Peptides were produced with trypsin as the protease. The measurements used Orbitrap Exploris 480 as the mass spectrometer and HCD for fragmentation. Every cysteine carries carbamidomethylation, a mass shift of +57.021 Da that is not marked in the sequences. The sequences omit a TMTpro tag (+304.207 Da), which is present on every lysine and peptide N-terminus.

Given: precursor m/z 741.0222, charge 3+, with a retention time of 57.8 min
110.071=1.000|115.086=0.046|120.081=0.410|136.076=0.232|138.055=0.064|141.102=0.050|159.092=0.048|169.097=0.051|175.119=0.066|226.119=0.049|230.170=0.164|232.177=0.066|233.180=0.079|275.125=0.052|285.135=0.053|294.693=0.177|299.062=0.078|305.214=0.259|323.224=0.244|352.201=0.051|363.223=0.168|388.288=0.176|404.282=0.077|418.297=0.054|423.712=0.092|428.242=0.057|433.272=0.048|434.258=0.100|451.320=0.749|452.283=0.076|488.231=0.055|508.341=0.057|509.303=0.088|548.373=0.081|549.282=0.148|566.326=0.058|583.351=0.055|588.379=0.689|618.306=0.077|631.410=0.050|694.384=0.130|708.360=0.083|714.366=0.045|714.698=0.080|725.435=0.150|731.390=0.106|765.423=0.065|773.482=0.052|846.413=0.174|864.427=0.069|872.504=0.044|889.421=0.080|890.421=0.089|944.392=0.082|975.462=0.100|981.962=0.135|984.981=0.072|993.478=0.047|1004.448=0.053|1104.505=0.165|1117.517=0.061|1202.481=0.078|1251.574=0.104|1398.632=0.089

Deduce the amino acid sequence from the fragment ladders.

Precursor: m/z 741.0222; charge: 3+; neutral mass: 2220.045 Da.

y-ion series, C-terminus onward, starting at 19.018 (water plus a proton):
y1 451.320: +432.302 = K(+304.21)
y2 588.379: +137.059 = H
y3 725.435: +137.056 = H
y4 872.504: +147.069 = F
The last y ion falls 1348.55 short of MH+, which corresponds to a gap that this step does not resolve

With a proton (1.007) as the starting point, the b ladder from the N-terminus reads:
b1 434.258: +433.251 = E with the terminal +304.21
b2 549.282: +115.024 = D
b? 944.392: +395.110 = a gap that this step does not resolve
b? 1202.481: +258.089 = a gap consistent with E + E

From b 1202.481, y 872.504 and the neutral mass: 147.07 = F

These singly charged ions give only part of the sequence: ED<gap 395.110><gap 258.089>FFHHK.

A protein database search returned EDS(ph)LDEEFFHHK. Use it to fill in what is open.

395.110: S(ph)LD, 395.109 by calculation
258.089: EE, 258.085 by calculation
Total: 2220.039 Da calculated, 2220.045 Da from the precursor.

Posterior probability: 99%
Peak identities:
* 110.07 = Imm-H
* 451.32 = y1
* 588.38 = y2
* 120.08 = Imm-F
* 305.21 = cleaved tag
* 294.69 = y2 2+
* 846.41 = b5-H3PO4
* 363.22 = y3 2+
* 1104.51 = b7-H3PO4
* 725.44 = y3
* 549.28 = b2
* 731.39 = b4-H3PO4
* 1251.57 = b8-H3PO4
* 434.26 = b1
* 975.46 = b6-H3PO4
* 1398.63 = b9-H3PO4
* 708.36 = p-H3PO4 3+
* 944.39 = b5
* 1202.48 = b7
* 618.31 = b3-H3PO4
* 428.24 = y4-NH3 2+
* 285.14 = int FH
* 275.13 = int HH
* 872.50 = y4